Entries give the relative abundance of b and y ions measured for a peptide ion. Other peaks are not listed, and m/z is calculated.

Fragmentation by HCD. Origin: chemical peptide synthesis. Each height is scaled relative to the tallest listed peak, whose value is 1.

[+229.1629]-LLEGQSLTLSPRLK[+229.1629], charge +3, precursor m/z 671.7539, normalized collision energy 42
343.254 ... 1.00 = b1
371.760 ... 0.18 = y4^2+
376.276 ... 0.49 = y1
415.276 ... 0.09 = y5^2+
456.338 ... 0.49 = b2
471.819 ... 0.06 = y6^2+
489.360 ... 0.41 = y2
522.342 ... 0.06 = y7^2+
578.884 ... 0.04 = y8^2+
585.381 ... 0.55 = b3
622.400 ... 0.06 = y9^2+
642.402 ... 0.26 = b4
686.430 ... 0.06 = y10^2+
714.940 ... 0.24 = y11^2+
742.514 ... 0.19 = y4
762.951 ... 0.05 = b12^2+
770.461 ... 0.39 = b5
779.462 ... 0.21 = y12^2+
829.546 ... 0.20 = y5
836.004 ... 0.23 = y13^2+
857.493 ... 0.39 = b6
942.630 ... 0.13 = y6
970.577 ... 0.08 = b7
1043.677 ... 0.17 = y7
1071.625 ... 0.11 = b8
1156.761 ... 0.08 = y8
1184.709 ... 0.02 = b9
1243.794 ... 0.12 = y9
1271.741 ... 0.07 = b10
1428.874 ... 0.09 = y11
1557.916 ... 0.05 = y12

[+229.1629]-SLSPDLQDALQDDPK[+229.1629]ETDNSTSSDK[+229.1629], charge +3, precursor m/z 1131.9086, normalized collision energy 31
376.276 ... 0.22 = y1
430.286 ... 0.09 = b2
517.318 ... 0.13 = b3
729.398 ... 0.13 = b5
883.962 ... 1.00 = y12^2+
941.476 ... 0.17 = y13^2+
967.489 ... 0.13 = y7
1085.568 ... 0.13 = b8
1155.079 ... 0.13 = y17^2+
1156.605 ... 0.09 = b9
1183.564 ... 0.04 = y9
1214.118 ... 0.09 = b18^2+
1333.164 ... 0.04 = y20^2+
1509.725 ... 0.04 = b24^2+
1512.774 ... 0.09 = b12
1627.801 ... 0.22 = b13

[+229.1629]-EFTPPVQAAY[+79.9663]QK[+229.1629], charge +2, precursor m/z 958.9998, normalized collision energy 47
359.213 ... 1.00 = b1
376.276 ... 0.23 = y1
504.334 ... 0.11 = y2
506.281 ... 0.43 = b2
607.329 ... 0.23 = b3
704.382 ... 0.02 = b4
747.364 ... 0.04 = y3
818.401 ... 0.04 = y4
889.438 ... 0.04 = y5
900.503 ... 0.02 = b6
1028.561 ... 0.01 = b7